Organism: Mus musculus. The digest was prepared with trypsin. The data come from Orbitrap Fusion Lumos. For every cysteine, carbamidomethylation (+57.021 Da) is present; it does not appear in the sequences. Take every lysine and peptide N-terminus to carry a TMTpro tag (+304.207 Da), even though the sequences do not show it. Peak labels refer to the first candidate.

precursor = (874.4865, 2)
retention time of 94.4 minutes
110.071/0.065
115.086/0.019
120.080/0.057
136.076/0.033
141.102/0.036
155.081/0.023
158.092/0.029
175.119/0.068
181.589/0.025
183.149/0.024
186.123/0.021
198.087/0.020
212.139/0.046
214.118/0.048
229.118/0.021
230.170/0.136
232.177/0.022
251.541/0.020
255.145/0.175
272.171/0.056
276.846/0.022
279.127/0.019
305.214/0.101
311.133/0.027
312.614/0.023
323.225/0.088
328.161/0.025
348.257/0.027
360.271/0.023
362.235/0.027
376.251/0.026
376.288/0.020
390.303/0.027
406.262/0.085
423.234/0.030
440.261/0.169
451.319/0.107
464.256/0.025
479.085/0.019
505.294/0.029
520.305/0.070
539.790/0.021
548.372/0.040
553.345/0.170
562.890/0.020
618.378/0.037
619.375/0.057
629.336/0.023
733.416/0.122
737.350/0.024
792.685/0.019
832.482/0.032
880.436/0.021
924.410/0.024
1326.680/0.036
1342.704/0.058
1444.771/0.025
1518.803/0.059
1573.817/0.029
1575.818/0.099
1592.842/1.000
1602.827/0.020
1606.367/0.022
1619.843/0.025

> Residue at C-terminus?
Arginine, R.

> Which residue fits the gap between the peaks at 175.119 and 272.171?
The gap comes to 97.052. The residue that fits is proline (P), residue mass 97.053.

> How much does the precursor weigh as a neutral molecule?
The neutral mass is 1746.958 Da, from (m/z − 1.00728) × 2.

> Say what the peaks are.
y1 +R (175.119) | y2 +P (272.171) | y4 +PA (440.261) | y5 +L (553.345) | y12 (1342.704) | b1 +T (406.262) | b2 +N (520.305) | b3 +V (619.375) | b4 +N (733.416) | b5 +V (832.482) | y1-NH3 (158.092) | y2-NH3 (255.145) | y4-NH3 (423.234) | internal-NVN (328.161) | imm F (120.080) | whole tag (305.214)

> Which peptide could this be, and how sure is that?
TNVNVFSELPAPR (high, 99%)

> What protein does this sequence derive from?
Retinoic acid-induced protein 3 (Gprc5a, Q8BHL4), residues 162 to 174.